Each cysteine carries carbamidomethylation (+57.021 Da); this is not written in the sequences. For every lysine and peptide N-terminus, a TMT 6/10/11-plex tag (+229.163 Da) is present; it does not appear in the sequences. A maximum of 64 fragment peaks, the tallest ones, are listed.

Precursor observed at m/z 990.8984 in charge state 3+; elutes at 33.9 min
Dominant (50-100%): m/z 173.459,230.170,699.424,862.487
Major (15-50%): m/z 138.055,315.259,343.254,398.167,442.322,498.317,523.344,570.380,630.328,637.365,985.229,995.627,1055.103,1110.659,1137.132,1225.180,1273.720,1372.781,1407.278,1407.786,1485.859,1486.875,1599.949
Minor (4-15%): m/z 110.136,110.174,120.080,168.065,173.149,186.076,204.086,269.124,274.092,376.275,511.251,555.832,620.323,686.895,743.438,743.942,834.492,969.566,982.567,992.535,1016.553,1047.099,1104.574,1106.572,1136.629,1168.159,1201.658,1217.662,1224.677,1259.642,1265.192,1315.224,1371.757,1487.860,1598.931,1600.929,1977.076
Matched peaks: 120.080 -> immonium F, 230.170 -> intact tag, 269.124 -> int PGN, 315.259 -> a1, 343.254 -> b1, 376.275 -> y1, 398.167 -> int PGNE, 442.322 -> b2, 498.317 -> y4^2, 511.251 -> int PGNEL, 523.344 -> y2, 555.832 -> y5^2, 570.380 -> b3, 637.365 -> y6^2, 686.895 -> y7^2, 699.424 -> b4, 743.438 -> y8^2, 743.942 -> y8^2 isotope, 834.492 -> a5, 862.487 -> b5, 985.229 -> p-NH3^3, 995.627 -> y4, 1016.553 -> b7, 1055.103 -> y14^2, 1110.659 -> y5, 1136.629 -> y15^2, 1224.677 -> b17^2, 1225.180 -> b17^2 isotope, 1259.642 -> b9, 1265.192 -> y17^2, 1273.720 -> y6, 1372.781 -> y7, 1485.859 -> y8, 1486.875 -> y8 isotope
Best hit: IVQEYPGNELLLVYDKDFK
Probability correct: 99%
Theoretical neutral mass: 2969.6722 Da
Matched intensity: 63%
Cleavages seen: 14 of 18
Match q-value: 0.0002
Protein: Dynein axonemal intermediate chain 3 (DNAI3, Q8IWG1)
Position in protein: 93-111
Taxon: Homo sapiens
Order not fixed by the main ion series: P6-G7, N8-E9, K16-D17

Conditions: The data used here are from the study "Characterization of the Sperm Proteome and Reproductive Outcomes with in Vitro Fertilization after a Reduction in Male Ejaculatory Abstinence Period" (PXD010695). The origin of the sample is Homo sapiens. Sperm proteins digested with trypsin; label-free LC-MS/MS proteomics and analysis of lysine modifications (trimethyl, butyryl, propionyl, malonyl). Sample conditions: material: sperm from semen; clinical group: normal. Enzymatic digestion was performed using trypsin. Acquisition details: instrument Orbitrap Fusion, fragmentation HCD.